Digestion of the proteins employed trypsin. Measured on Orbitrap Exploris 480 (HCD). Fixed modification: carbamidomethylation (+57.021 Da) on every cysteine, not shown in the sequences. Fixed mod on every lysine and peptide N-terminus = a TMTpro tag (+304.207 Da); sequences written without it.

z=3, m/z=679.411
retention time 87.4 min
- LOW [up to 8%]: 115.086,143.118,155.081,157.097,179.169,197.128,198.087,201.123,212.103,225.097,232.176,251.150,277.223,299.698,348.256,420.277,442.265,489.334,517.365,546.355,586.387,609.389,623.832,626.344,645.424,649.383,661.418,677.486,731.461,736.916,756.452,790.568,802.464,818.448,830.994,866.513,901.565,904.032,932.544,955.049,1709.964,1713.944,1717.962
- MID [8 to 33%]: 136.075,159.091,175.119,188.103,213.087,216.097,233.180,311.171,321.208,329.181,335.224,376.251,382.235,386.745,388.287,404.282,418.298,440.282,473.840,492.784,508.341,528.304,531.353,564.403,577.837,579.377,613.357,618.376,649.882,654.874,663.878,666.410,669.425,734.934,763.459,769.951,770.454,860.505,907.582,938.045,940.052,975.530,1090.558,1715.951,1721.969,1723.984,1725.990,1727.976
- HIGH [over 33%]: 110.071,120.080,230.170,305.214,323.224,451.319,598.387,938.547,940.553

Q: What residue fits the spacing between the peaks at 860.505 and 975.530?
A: A gap of 115.025 fits asparagine (N) with deamidation, residue mass 115.027.

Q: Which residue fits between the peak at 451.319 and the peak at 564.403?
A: That is a gap of 113.084, so it matches leucine or isoleucine (L/I) (residue mass 113.084).

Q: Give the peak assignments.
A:
y1	451.319
intact tag	305.214
y6^2+	531.353
b1	376.251
b6	975.530
y2	564.403
b3	618.376
y5^2+	473.840
b7	1090.558
b5	860.505
b8^2+	623.832
b4	731.461
a1	348.256
y3	677.486
b2	489.334
y4	790.568
y11^2+	830.994
b10^2+	736.916

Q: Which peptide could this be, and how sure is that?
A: {"ALELEN(+0.98)DRLLLK": "very strong"}

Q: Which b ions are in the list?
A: b1, b2, b3, b4, b5, b6, b7, b8 and b10.

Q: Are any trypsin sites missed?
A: Number missed: 1, directly after R8.

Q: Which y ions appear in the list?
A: y1, y2, y3, y4, y5, y6 and y11.

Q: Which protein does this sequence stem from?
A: Lamin-B2 (LMNB2, Q03252), residues 66 to 77.